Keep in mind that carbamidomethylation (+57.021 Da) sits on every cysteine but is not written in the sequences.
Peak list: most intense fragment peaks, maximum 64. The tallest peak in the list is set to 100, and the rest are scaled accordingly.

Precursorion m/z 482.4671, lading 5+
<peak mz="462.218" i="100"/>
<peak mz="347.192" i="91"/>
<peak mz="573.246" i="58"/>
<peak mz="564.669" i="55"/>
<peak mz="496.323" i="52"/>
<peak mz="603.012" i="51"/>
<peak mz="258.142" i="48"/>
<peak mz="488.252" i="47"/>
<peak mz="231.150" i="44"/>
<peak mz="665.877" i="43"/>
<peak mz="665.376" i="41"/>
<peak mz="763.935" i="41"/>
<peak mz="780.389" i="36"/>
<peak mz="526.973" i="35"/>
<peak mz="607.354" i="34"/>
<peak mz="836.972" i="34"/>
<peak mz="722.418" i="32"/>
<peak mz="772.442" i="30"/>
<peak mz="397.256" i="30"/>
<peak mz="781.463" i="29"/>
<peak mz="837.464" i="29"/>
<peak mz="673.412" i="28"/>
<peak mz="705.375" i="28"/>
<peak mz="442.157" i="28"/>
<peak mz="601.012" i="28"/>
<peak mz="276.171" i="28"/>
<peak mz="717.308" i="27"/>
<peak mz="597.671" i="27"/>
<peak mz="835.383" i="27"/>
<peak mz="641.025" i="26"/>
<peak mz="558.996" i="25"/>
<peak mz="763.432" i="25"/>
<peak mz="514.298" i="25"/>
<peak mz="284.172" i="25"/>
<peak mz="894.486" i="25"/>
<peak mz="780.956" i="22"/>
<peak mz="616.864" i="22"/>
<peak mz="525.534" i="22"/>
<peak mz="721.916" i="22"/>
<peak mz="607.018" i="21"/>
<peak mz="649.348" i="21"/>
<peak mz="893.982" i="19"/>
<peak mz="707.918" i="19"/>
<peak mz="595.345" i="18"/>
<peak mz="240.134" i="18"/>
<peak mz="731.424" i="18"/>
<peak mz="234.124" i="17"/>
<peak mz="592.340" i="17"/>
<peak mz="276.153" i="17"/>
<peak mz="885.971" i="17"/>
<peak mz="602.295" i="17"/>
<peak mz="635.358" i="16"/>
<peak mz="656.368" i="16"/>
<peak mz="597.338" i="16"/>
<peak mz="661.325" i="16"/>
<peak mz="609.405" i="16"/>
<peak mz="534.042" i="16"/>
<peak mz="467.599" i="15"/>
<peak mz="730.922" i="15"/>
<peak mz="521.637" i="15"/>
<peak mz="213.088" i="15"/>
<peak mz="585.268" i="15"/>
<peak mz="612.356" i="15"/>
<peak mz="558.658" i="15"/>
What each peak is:
* 276.153 = y2 +EK
* 347.192 = y3 +A
* 462.218 = y4 +D
* 526.973 = y13(3+)
* 564.669 = y14(3+) +L
* 603.012 = y15(3+) +D
* 641.025 = y16(3+) +N
* 276.171 = b2 +KF
* 488.252 = b4 +PD
* 602.295 = b5 +N
* 607.018 = b15(3+)
* 258.142 = y2-H2O
* 573.246 = y5-NH3
* 780.956 = y13-H2O(2+)
* 585.268 = b5-NH3
* 442.157 = int. PDND
* 607.354 = b15(3+) iso1
* 781.463 = y13-H2O(2+) iso1
Sequences that fit:
1) KFPDNDLLRHLRLVTQDAEK	fairly high
Modified residues: none | Monoisotopic mass: 2407.2972 Da | Mass error: +0.8 ppm | Intensity explained: 39% | Neutral mass: 2407.299 Da | Residues the ladder does not order: K1-F2, P3-D4, L8-T15, E19-K20

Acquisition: Sample source (organism): Homo sapiens. Recorded for this sample: strain: U2OS; treatment: hydroxyurea; time: 24 h; extract: His10-SUMO-2 conjugate purification (denaturing). The proteins were cleaved with trypsin. Precursors were fragmented using HCD.